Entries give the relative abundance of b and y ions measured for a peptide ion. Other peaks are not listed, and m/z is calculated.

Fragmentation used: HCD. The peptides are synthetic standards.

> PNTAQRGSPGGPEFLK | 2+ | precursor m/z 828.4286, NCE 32
mz 147.113 intensity 435 = y1
mz 212.103 intensity 304 = b2
mz 260.197 intensity 391 = y2
mz 313.151 intensity 174 = b3
mz 384.188 intensity 43 = b4
mz 407.265 intensity 348 = y3
mz 512.246 intensity 174 = b5
mz 560.778 intensity 87 = b12++
mz 625.300 intensity 1000 = b13++
mz 633.361 intensity 130 = y5
mz 668.347 intensity 130 = b6
mz 698.834 intensity 478 = b14++
mz 722.881 intensity 87 = y14++
mz 725.369 intensity 43 = b7
mz 747.404 intensity 43 = y7
mz 755.376 intensity 130 = b15++
mz 779.902 intensity 87 = y15++
mz 812.401 intensity 609 = b8
mz 844.456 intensity 304 = y8
mz 966.475 intensity 174 = b10
mz 988.510 intensity 87 = y10
mz 1023.497 intensity 391 = b11
mz 1120.549 intensity 43 = b12
mz 1249.592 intensity 522 = b13
mz 1396.660 intensity 174 = b14
mz 1509.745 intensity 87 = b15

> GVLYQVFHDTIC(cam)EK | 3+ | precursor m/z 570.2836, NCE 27
mz 147.113 intensity 30 = y1
mz 157.097 intensity 200 = b2
mz 270.181 intensity 100 = b3
mz 276.155 intensity 20 = y2
mz 436.186 intensity 50 = y3
mz 451.705 intensity 40 = y7++
mz 525.240 intensity 50 = y8++
mz 549.270 intensity 20 = y4
mz 574.774 intensity 110 = y9++
mz 638.803 intensity 340 = y10++
mz 650.318 intensity 40 = y5
mz 720.335 intensity 870 = y11++
mz 765.345 intensity 70 = y6
mz 776.877 intensity 1000 = y12++
mz 902.404 intensity 100 = y7
mz 1049.472 intensity 110 = y8
mz 1148.541 intensity 60 = y9
mz 1276.599 intensity 10 = y10

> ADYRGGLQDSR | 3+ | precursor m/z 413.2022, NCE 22
mz 175.119 intensity 20 = y1
mz 187.071 intensity 170 = b2
mz 253.122 intensity 70 = y4++
mz 253.622 intensity 20 = b4++
mz 262.151 intensity 300 = y2
mz 309.664 intensity 20 = y5++
mz 310.643 intensity 20 = b6++
mz 367.185 intensity 50 = b7++
mz 377.178 intensity 330 = y3
mz 431.214 intensity 40 = b8++
mz 444.736 intensity 60 = y8++
mz 488.728 intensity 20 = b9++
mz 505.237 intensity 290 = y4
mz 506.236 intensity 80 = b4
mz 526.268 intensity 1000 = y9++
mz 583.781 intensity 710 = y10++
mz 618.321 intensity 10 = y5
mz 620.279 intensity 130 = b6
mz 675.342 intensity 20 = y6
mz 732.363 intensity 20 = y7
mz 733.363 intensity 170 = b7